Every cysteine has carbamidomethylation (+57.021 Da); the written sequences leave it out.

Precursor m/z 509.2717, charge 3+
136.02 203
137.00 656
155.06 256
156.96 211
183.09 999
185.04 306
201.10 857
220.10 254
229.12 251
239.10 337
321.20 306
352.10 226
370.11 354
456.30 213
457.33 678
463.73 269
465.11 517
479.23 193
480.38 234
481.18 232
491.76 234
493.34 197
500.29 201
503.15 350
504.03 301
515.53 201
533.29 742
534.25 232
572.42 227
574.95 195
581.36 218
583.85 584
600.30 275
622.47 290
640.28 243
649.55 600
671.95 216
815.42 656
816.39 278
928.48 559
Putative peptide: EVMTHINEDK[Label:13C(6)15N(2)]R[Label:13C(6)15N(4)]K[Label:13C(6)15N(2)]
Conf.: 99%
Alternatives: n/a
PTMs: a heavy SILAC label on K10, a heavy SILAC label on R11 and a heavy SILAC label on K12
Formula: C44[13C]18H106N12[15N]8O21S
Monoisotopic mass: 1524.7929 Da
Precursor mass error: +0.3 ppm
Explained intensity: 55%
Stretches of unproven order: E1-V2, N7-E8
Fragment ions: 155.06 y1; 321.20 y2; 457.33 y3; 572.42 y4; 815.42 y6; 928.48 y7; 465.11 y7^2+; 533.29 y8^2+; 583.85 y9^2+; 649.55 y10^2+; 229.12 b2; 137.00 y1-H2O; 574.95 y9-H2O^2+; 640.28 y10-H2O^2+; 201.10 a2; 503.15 precursor-H2O^3+; 816.39 y6 13C

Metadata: Biological source: Homo sapiens. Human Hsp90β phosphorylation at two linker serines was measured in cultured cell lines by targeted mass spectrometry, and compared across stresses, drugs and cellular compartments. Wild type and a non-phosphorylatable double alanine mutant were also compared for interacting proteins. The peptides were measured on Orbitrap Fusion. The fragment scans are low resolution (about ±0.5 m/z).